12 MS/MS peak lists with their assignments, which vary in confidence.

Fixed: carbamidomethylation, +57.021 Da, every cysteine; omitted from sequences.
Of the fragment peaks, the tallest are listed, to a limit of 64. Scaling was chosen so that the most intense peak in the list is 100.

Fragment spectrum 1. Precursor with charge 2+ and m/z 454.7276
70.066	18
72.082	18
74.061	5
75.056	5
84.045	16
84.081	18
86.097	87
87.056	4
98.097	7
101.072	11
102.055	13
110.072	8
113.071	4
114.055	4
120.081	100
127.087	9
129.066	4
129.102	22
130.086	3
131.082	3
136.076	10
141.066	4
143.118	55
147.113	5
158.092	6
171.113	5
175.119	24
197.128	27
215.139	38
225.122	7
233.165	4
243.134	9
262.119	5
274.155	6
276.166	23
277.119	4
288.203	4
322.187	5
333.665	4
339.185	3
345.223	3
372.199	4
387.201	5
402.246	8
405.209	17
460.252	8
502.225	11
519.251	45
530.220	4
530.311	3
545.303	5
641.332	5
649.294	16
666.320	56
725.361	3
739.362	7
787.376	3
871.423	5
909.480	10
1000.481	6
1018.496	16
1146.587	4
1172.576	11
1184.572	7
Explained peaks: 175.119 -> y1 | 276.166 -> y2 | 405.209 -> y3 | 519.251 -> y4 | 666.320 -> y5 | 333.665 -> y5^2 | 243.134 -> b2 | 158.092 -> y1-17 | 387.201 -> y3-18 | 502.225 -> y4-17 | 649.294 -> y5-17 | 225.122 -> b2-18 | 102.055 -> a1 | 215.139 -> a2 | 262.119 -> int FN | 74.061 -> imm T | 84.045 -> imm E-18 | 86.097 -> imm L/I | 87.056 -> imm N | 120.081 -> imm F
Rank 1: ELFNETR
Estimated probability: 0.90
Intensity explained: 56%
Backbone bonds with an ion: 5 of 6
Observed mass: 907.441 Da

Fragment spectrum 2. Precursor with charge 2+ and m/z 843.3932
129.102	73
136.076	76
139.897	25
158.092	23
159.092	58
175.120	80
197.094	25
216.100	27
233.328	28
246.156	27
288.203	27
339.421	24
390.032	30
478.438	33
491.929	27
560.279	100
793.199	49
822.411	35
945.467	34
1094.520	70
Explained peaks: nothing assigned
Rank 1: unassigned
Observed mass: 1684.772 Da

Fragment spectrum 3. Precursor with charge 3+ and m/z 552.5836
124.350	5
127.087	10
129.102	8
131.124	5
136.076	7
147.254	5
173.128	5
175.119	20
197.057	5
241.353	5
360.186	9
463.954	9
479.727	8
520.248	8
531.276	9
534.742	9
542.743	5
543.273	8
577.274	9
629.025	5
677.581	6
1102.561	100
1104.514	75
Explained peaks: nothing assigned
Rank 1: unidentified
Observed mass: 1654.729 Da

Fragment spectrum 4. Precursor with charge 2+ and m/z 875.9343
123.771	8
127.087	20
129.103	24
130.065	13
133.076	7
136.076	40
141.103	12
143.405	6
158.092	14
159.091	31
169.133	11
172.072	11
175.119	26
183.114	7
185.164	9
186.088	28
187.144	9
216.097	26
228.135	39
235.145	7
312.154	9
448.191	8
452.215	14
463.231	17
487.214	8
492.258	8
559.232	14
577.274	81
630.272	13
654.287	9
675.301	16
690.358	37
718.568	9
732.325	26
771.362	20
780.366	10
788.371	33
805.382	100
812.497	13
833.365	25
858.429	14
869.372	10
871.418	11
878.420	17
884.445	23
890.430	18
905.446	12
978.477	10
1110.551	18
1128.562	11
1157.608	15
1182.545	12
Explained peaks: nothing assigned
Rank 1: none found
Observed mass: 1749.854 Da

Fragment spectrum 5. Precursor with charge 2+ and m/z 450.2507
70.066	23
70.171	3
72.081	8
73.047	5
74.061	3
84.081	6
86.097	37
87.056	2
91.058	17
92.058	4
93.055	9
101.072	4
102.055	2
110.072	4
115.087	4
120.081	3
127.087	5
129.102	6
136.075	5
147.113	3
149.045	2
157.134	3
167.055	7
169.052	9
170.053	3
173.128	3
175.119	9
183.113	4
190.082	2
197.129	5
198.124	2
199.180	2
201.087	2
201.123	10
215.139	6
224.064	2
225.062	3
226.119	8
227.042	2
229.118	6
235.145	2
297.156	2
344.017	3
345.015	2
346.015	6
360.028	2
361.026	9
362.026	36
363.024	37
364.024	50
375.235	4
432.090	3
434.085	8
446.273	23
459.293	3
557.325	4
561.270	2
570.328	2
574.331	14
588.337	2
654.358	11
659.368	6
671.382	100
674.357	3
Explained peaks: 175.119 -> y1 | 375.235 -> y3 | 446.273 -> y4 | 574.331 -> y5 | 671.382 -> y6 | 229.118 -> b2 | 654.358 -> y6-17 | 201.123 -> a2 | 198.124 -> int PQ-28 | 226.119 -> int PQ | 297.156 -> int PQA | 70.066 -> imm P | 72.081 -> imm V | 74.061 -> imm T | 86.097 -> imm L/I | 101.072 -> imm Q
Rank 1: LDPQATVR
Estimated probability: 0.75
Could also be: anything else - 0.25
Observed mass: 898.487 Da

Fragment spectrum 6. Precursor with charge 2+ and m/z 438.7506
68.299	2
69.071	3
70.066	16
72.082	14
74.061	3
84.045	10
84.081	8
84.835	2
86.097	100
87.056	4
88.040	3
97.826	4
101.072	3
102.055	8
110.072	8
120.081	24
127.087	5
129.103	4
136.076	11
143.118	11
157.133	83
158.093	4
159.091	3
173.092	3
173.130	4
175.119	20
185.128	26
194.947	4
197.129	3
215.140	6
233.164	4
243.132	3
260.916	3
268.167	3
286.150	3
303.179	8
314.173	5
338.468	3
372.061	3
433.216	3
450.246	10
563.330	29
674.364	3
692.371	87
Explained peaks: 175.119 -> y1 | 303.179 -> y2 | 450.246 -> y3 | 563.330 -> y4 | 692.371 -> y5 | 185.128 -> b2 | 314.173 -> b3 | 158.093 -> y1-17 | 286.150 -> y2-17 | 433.216 -> y3-17 | 674.364 -> y5-18 | 157.133 -> a2 | 215.140 -> int IE-28 | 243.132 -> int IE | 84.045 -> imm E-18 | 86.097 -> imm L/I | 101.072 -> imm Q | 102.055 -> imm E | 120.081 -> imm F
Rank 1: AIELFQR
Estimated probability: 0.75
Could also be: anything else - 0.25
Observed mass: 875.487 Da

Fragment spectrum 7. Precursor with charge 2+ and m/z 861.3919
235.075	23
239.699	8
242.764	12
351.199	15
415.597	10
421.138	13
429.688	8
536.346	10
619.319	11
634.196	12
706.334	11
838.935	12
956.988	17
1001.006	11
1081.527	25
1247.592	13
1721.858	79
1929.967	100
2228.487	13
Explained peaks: nothing assigned
Rank 1: none found
Observed mass: 1720.769 Da

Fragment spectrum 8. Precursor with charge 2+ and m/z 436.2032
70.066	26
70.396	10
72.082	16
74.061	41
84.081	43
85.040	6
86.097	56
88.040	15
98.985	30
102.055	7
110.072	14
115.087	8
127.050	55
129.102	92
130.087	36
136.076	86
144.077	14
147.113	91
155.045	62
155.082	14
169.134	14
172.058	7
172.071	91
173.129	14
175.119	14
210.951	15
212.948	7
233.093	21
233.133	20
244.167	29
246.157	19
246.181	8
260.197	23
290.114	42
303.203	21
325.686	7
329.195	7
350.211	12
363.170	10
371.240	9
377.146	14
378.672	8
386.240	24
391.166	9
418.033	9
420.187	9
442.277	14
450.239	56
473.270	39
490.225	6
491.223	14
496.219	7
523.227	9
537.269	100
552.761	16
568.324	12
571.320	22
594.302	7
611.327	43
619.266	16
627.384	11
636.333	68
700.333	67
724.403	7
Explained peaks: 147.113 -> y1 | 246.181 -> y2 | 303.203 -> y3 | 450.239 -> y4 | 537.269 -> y5 | 700.333 -> y6 | 172.071 -> b2 | 129.102 -> y1-18 | 130.087 -> y1-17 | 386.240 -> y4-64 | 473.270 -> y5-64 | 636.333 -> y6-64 | 155.045 -> b2-17 | 144.077 -> a2 | 391.166 -> int SM(+15.99)GV | 72.082 -> imm V | 84.081 -> imm K-17 | 136.076 -> imm Y
Rank 1: GNYSM(+15.99)GVK
Estimated probability: 0.95
Intensity explained: 54%
Backbone bonds with an ion: 6 of 7
Protein: Large ribosomal subunit protein uL5 (rplE, Q9HWE7)
Organism: Pseudomonas aeruginosa
Observed mass: 870.392 Da

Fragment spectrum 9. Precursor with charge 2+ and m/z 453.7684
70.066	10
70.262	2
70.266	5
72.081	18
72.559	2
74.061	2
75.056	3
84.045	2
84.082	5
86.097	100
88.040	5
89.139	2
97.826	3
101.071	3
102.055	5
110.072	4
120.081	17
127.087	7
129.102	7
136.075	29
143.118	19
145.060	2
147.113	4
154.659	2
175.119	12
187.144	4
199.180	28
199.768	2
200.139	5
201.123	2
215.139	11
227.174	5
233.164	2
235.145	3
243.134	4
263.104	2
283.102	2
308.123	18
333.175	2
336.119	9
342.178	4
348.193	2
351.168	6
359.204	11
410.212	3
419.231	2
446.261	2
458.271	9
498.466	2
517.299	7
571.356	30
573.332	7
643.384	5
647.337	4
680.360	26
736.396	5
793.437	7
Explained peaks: 147.113 -> y1 | 333.175 -> y3 | 446.261 -> y4 | 517.299 -> y5 | 680.360 -> y6 | 793.437 -> y7 | 227.174 -> b2 | 129.102 -> y1-18 | 199.180 -> a2 | 348.193 -> int LYA | 419.231 -> int YALA | 84.082 -> imm K-17 | 86.097 -> imm L/I | 88.040 -> imm D | 136.075 -> imm Y
Rank 1: ILYALADK
Estimated probability: 0.90
Intensity explained: 46%
Backbone bonds with an ion: 6 of 7
Protein: Electron transfer flavoprotein subunit alpha (etfA, Q9HZP7)
Organism: Pseudomonas aeruginosa
Observed mass: 905.522 Da

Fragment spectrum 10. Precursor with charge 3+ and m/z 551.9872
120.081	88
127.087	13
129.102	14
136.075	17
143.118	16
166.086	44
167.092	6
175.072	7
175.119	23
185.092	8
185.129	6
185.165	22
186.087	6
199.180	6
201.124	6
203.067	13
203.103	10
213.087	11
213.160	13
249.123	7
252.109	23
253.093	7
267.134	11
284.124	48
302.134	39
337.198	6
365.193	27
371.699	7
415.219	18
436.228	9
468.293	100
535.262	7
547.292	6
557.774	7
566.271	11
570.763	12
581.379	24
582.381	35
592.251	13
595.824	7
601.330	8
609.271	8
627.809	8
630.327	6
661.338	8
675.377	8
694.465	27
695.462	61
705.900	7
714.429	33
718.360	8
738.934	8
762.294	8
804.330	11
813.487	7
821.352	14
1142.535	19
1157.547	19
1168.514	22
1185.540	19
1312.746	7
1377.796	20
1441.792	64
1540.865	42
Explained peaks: 175.119 -> y1 | 714.429 -> y7 | 813.487 -> y8 | 1312.746 -> y12 | 1441.792 -> y13 | 1540.865 -> y14 | 213.160 -> b2 | 371.699 -> b6^2 | 1377.796 -> y13-64 | 185.165 -> a2
Rank 1: IVERPM(+15.99)VVGGNIVVR
Estimated probability: 0.65
Could also be: anything else - 0.35
Observed mass: 1652.940 Da

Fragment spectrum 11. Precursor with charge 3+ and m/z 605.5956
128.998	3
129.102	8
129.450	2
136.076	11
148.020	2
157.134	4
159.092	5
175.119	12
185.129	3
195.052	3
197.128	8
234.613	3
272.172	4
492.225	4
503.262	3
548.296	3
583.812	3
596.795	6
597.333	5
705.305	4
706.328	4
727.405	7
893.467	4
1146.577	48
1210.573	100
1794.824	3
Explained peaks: nothing assigned
Rank 1: unassigned
Observed mass: 1813.765 Da

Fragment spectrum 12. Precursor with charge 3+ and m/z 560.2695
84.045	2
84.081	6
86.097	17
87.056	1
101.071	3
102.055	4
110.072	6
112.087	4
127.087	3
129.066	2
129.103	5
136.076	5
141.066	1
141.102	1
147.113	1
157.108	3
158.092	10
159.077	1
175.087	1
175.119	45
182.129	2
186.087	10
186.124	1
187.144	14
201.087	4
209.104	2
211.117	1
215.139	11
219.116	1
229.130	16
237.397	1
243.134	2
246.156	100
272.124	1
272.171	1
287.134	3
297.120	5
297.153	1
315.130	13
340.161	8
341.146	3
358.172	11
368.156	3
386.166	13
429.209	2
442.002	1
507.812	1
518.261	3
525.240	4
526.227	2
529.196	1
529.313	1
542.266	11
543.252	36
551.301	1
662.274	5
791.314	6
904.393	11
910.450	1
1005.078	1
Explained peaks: nothing assigned
Rank 1: none found
Observed mass: 1677.787 Da

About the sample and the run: The sample was obtained from Pseudomonas aeruginosa BWHPSA046. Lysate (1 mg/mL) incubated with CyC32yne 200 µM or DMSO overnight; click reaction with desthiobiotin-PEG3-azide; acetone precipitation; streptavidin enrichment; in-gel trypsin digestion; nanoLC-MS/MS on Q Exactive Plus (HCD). Peptides were generated by digestion with trypsin. MS used: Q Exactive Plus. Fragment peaks have been charge-reduced to 1+ wherever their charge could be determined.